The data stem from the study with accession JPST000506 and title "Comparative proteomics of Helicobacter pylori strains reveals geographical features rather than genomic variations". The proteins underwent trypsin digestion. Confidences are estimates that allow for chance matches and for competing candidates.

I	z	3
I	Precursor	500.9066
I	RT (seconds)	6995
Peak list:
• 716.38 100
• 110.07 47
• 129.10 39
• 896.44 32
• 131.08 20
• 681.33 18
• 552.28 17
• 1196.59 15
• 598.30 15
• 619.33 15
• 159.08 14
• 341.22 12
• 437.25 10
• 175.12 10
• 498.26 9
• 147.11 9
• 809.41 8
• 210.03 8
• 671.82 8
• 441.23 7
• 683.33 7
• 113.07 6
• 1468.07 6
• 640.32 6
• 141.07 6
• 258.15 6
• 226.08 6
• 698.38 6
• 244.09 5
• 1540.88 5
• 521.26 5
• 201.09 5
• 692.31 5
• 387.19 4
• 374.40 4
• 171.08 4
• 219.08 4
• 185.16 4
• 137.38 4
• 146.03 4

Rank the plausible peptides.
ASM(ox)AEVSKEDYVR, probability 99%

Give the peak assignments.
131.08 = a2, 141.07 = b2-H2O, 159.08 = b2, 175.12 = y1, 387.19 = int(AEVS), 437.25 = y3, 498.26 = y8^2, 552.28 = y4, 598.30 = y10^2, 671.82 = y11^2, 681.33 = y5, 809.41 = y6, 896.44 = y7